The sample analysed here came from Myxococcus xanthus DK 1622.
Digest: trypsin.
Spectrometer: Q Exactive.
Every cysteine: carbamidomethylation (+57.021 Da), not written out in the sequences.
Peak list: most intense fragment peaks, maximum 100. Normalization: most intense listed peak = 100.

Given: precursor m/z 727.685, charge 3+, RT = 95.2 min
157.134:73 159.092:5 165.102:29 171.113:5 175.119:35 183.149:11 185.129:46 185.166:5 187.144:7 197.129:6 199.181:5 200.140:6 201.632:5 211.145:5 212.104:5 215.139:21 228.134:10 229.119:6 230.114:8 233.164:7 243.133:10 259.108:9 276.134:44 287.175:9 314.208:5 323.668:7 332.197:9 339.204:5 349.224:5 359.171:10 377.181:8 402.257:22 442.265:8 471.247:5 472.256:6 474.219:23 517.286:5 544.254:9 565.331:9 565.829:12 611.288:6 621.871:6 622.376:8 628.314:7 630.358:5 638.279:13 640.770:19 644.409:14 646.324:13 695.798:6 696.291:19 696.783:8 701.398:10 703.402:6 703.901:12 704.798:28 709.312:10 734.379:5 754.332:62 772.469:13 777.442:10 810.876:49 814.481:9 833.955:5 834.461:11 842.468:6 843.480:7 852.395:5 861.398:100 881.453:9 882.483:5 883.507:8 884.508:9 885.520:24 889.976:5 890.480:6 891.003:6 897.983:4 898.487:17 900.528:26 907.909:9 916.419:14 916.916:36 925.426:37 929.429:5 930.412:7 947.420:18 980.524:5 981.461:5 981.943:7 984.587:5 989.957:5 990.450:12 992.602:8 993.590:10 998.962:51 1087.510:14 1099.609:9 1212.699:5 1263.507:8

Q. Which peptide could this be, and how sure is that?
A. ALFQTLVQSMDWDEDARR
Confidence: confident, 99%

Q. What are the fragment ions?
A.
mz,ion
157.134,a2
159.092,imm W
175.119,y1
185.129,b2
187.144,int(TL-CO)
197.129,int(TL-H2O)
200.140,int(VQ-CO)
201.632,y3++
212.104,int(QT-H2O)
215.139,int(TL)
228.134,int(VQ)
230.114,int(QT)
276.134,int(FQ)
314.208,int(TLV)
323.668,y5++
332.197,b3
359.171,int(FQT-H2O)
377.181,int(FQT)
402.257,y3
442.265,int(QTLV)
474.219,y7++
517.286,y4
628.314,y5-H2O
640.770,y10++
646.324,y5
695.798,y11-H2O++
696.291,y11-NH3++
704.798,y11++
754.332,y12++
810.876,y13++
852.395,y14-H2O++
861.398,y14++
883.507,b8-H2O
884.508,b8-H2O isotope
916.419,y15-H2O++
916.916,y15-NH3++
925.426,y15++
929.429,y7-H2O
930.412,y7-NH3
989.957,y16-H2O++
990.450,y16-NH3++
998.962,y16++
1263.507,y10-NH3
Probable second peptide in the scan: EIIDVALAEIGGVR, charge 2, m/z 727.92; its peaks: b2 243.133, b4 471.247, y6 630.358, y7 701.398, y8 814.481, y9 885.520, y10 984.587, y11 1099.609, y12 1212.699